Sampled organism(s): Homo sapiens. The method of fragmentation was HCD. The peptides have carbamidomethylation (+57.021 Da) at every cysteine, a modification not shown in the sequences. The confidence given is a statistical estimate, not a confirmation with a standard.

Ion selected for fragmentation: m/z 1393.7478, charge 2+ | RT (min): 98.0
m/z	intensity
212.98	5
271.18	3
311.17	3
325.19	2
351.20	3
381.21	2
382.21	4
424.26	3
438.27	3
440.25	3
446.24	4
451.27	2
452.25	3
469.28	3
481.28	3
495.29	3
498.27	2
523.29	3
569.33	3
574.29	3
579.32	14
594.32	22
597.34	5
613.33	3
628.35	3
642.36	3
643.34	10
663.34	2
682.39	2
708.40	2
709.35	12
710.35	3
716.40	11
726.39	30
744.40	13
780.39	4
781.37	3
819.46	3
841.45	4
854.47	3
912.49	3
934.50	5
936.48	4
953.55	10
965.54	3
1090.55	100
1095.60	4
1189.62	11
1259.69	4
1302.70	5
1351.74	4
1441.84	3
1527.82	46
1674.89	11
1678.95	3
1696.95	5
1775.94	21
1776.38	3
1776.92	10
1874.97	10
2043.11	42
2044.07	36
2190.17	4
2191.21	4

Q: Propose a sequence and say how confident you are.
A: GLGAGLGAFPAVTFPGALVPGGVADAAAAYK
Estimated confidence: near certain

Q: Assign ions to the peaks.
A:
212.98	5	unknown
271.18	3	unknown
311.17	3	internal-VPGG
325.19	2	unknown
351.20	3	unknown
381.21	2	y3
382.21	4	internal-PGGVA
424.26	3	unknown
438.27	3	unknown
440.25	3	unknown
446.24	4	unknown
451.27	2	b6-18
452.25	3	y4
469.28	3	b6
481.28	3	unknown
495.29	3	unknown
498.27	2	unknown
523.29	3	y5
569.33	3	unknown
574.29	3	unknown
579.32	14	b8-18
594.32	22	y6
597.34	5	b8
613.33	3	unknown
628.35	3	unknown
642.36	3	unknown
643.34	10	unknown
663.34	2	unknown
682.39	2	unknown
708.40	2	unknown
709.35	12	y7
710.35	3	unknown
716.40	11	unknown
726.39	30	b9-18
744.40	13	b9
780.39	4	y8
781.37	3	unknown
819.46	3	unknown
841.45	4	b10
854.47	3	unknown
912.49	3	b11
934.50	5	unknown
936.48	4	y10
953.55	10	unknown
965.54	3	unknown
1090.55	100	y12
1095.60	4	y23^2
1189.62	11	y13
1259.69	4	b14
1302.70	5	y14
1351.74	4	unknown
1441.84	3	unknown
1527.82	46	y17
1674.89	11	y18
1678.95	3	b19-18
1696.95	5	b19
1775.94	21	y19
1776.38	3	unknown
1776.92	10	unknown
1874.97	10	unknown
2043.11	42	y22
2044.07	36	unknown
2190.17	4	y23
2191.21	4	unknown